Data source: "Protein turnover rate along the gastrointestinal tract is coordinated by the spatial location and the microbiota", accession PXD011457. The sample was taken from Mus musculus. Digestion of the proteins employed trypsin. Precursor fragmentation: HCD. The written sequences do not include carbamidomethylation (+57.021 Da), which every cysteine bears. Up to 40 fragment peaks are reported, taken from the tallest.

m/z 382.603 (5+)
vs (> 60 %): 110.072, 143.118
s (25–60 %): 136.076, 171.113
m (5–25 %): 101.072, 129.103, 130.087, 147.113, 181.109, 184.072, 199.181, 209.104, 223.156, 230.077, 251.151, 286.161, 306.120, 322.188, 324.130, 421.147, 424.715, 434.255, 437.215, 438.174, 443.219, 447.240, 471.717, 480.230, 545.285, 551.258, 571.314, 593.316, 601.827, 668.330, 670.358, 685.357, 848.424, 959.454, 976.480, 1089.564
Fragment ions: 147.113 [y1]; 434.255 [y3]; 571.314 [y4]; 286.161 [y4++]; 685.357 [y5]; 848.424 [y6]; 424.715 [y6++]; 976.480 [y7]; 1089.564 [y8]; 545.285 [y8++]; 601.827 [y9++]; 670.358 [y10++]; 447.240 [y10+++]; 171.113 [b2]; 129.103 [y1-H2O]; 130.087 [y1-NH3]; 668.330 [y5-NH3]; 959.454 [y7-NH3]; 480.230 [y7-NH3++]; 593.316 [y9-NH3++]; 143.118 [a2]; 181.109 [int AH-CO]; 209.104 [int AH]; 223.156 [int HL-CO]; 230.077 [int ND]; 251.151 [int HL]; 322.188 [int AHL]; 324.130 [int DAH]; 437.215 [int DAHL]; 438.174 [int NDAH]; 101.072 [imm. Q]; 110.072 [imm. H]; 136.076 [imm. Y]
Top candidate: VAVNDAHLLQYNHRMK
Reliability: 99%
Alternatives: -
Mods: none | Matched intensity: 92% | Protein match: Galectin-3 (Lgals3, P16110) | Residues: 225-240 | Neutral mass: 1907.979 Da